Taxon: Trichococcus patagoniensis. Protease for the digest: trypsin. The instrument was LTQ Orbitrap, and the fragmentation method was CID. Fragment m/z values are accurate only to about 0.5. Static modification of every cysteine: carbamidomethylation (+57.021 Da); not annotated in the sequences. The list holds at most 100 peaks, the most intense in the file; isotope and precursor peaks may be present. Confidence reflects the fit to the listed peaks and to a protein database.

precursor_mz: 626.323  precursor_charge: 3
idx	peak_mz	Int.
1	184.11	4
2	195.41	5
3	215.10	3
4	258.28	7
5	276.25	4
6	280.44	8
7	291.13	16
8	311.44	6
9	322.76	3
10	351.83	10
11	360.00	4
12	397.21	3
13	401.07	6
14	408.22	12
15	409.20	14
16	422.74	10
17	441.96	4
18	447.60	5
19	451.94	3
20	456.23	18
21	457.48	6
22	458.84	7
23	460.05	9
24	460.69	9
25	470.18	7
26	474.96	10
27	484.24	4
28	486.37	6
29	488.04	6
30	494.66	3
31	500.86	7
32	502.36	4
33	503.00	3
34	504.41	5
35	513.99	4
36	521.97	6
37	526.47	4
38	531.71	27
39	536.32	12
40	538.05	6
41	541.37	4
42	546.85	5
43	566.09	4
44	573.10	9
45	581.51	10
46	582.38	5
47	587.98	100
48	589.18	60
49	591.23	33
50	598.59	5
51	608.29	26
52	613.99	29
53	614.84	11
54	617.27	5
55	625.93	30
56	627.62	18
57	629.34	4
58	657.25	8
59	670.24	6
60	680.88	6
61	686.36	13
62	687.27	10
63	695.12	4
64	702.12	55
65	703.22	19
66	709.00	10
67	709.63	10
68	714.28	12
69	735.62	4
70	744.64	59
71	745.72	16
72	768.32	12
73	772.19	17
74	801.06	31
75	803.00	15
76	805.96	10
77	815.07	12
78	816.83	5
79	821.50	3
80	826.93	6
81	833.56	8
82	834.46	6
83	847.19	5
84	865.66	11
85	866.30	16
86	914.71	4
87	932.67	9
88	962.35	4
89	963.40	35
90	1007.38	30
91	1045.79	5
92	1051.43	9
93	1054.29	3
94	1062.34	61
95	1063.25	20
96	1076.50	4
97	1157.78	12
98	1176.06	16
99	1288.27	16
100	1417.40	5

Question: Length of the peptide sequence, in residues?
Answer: 17 amino acid residues.

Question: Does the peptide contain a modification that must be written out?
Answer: No, none.

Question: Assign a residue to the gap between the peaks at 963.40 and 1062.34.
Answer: The spacing of 98.94 matches valine (V), whose residue mass is 99.07.

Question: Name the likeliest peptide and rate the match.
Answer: LGSNEEGFEVIIEAIEK
Confidence: high
Alternative assignments: none close

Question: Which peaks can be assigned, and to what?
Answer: 351.83 y6²⁺, 408.22 y7²⁺, 460.05 y4, 531.71 b10²⁺, 587.98 b11²⁺, 670.24 b7-NH3, 702.12 y6, 703.22 y6 M+1, 709.63 b13²⁺, 744.64 b14²⁺, 801.06 b15²⁺, 866.30 b16²⁺, 963.40 b9, 1062.34 b10, 1063.25 b10 M+1

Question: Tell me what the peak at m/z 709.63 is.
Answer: That peak, m/z 709.63, is b13²⁺: the first 13 residues (LGSNEEGFEVIIE), charge 2+.

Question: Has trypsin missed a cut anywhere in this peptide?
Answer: No.